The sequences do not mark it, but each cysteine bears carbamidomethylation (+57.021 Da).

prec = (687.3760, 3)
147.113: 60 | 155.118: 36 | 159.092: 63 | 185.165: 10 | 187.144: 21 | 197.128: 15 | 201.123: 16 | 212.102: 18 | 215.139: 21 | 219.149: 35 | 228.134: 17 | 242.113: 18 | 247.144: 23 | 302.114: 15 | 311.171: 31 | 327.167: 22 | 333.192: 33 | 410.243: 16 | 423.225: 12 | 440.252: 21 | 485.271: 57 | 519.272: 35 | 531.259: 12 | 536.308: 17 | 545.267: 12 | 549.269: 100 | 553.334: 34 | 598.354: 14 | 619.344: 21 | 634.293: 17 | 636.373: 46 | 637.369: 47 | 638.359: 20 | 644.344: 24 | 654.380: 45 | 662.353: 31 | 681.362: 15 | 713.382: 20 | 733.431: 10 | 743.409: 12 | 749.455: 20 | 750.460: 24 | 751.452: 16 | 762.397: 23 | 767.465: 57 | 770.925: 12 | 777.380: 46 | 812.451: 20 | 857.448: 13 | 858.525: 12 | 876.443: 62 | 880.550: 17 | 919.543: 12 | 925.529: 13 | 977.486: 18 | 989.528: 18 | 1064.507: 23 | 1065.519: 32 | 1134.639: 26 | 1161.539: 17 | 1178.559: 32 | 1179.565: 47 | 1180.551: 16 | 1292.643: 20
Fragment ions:
ion	m/z
y1 +K	147.113
y5	549.269
y6 +L	662.353
y7 +D	777.380
y8 +V	876.443
y9 +L	989.528
b2 +VF	247.144
b5 +SPN	545.267
b6 +V	644.344
b7 +V	743.409
b8 +N	857.448
y5-64	485.271
y5-18	531.259
y6-64	598.354
y7-64	713.382
y8-64	812.451
y9-64	925.529
a2	219.149
int. PGM[Oxidation]	302.114
int. PNV	311.171
int. PNVVNL	637.369
Likeliest peptide: VFSPNVVNLTLVDLPGM[Oxidation]TK (high)
Modifications: oxidation on M17; Formula: C93H154N22O28S; Calculated mass: 2059.1024 Da; Precursor mass error: +1.8 ppm; Intensity explained: 39%; Backbone bonds with an ion: 11 of 18; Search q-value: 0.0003; From protein: Dynamin-1-like protein (Dnm1l, Q8K1M6); Protein's organism: Mus musculus; Neutral mass: 2059.106 Da

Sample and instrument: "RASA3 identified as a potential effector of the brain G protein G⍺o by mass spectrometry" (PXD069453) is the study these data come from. Taxonomy: Mus musculus. The sample: material: whole brain lysate immunoprecipitate; treatment: control IgG IP; extract: gel plug in-gel tryptic digest. Proteins were cut into peptides with trypsin. The measurements were made on Q Exactive Plus.